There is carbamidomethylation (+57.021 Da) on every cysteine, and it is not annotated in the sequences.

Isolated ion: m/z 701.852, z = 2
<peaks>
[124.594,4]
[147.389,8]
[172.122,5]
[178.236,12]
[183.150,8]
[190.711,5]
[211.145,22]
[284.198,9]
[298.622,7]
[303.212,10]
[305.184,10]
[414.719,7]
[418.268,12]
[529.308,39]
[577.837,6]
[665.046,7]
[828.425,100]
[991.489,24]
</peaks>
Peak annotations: 183.150 is internal PL-CO, 211.145 is internal PL, 303.212 is y2, 414.719 is y7++, 529.308 is y4, 828.425 is y7, 991.489 is y8
Potential peptides:
#1 NSPLYPSDPEKR (90%)
Elemental formula: C61H95N17O21
Backbone bonds with an ion: 4 of 11
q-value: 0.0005
Organism: Trichoplusia ni
Observed mass: 1401.689 Da
Residues whose order the peaks leave open: N1-L4, P6-D8, P9-E10, K11-R12

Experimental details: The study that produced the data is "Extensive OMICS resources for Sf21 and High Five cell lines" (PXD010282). The study covers Spodoptera frugiperda and Trichoplusia ni. Conditions of this sample: strain: High Five; material: cells; extract: tryptic peptides, high pH reversed-phase prefractionated; method: MaxQuant Andromeda peak list, HCD FTMS. The sample was digested using trypsin. Peaks come from MaxQuant's processed lists, in which most multiply charged fragments are given as 1+.